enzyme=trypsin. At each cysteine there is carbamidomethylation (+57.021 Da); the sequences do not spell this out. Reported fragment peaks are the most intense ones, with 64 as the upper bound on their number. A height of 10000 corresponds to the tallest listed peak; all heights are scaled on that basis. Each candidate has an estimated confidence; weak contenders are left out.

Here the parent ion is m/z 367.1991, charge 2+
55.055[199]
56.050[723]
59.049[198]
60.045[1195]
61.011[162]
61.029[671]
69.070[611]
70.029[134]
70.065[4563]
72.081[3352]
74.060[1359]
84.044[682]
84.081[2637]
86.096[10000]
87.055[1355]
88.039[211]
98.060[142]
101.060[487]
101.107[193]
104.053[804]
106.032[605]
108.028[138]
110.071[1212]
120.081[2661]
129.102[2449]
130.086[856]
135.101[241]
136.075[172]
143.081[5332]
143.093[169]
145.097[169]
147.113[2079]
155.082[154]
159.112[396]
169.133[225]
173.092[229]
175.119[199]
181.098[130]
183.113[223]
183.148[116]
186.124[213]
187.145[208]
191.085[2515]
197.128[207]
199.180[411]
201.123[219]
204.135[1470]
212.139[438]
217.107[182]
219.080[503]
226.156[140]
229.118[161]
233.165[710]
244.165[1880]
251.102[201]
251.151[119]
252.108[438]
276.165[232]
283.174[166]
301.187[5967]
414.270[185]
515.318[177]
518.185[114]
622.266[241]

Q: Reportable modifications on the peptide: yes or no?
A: No, none.

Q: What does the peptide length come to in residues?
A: Residue count: 7.

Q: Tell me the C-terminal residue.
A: K = lysine.

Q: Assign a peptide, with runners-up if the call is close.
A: SMTIPGK, confident

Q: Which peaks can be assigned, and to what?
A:
* 86.10 = immonium L/I
* 301.19 = y3+
* 70.07 = immonium P
* 84.08 = immonium K-NH3
* 191.09 = a2+
* 129.10 = y1-H2O+
* 147.11 = y1+
* 204.14 = y2+
* 74.06 = immonium T
* 60.05 = a1+
* 130.09 = y1-NH3+
* 104.05 = immonium M
* 219.08 = b2+
* 186.12 = y2-H2O+
* 101.11 = immonium K
* 414.27 = y4+
* 515.32 = y5+
* 283.17 = y3-H2O+
* 155.08 = int. PG

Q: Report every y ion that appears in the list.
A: y1, y2, y3, y4 and y5.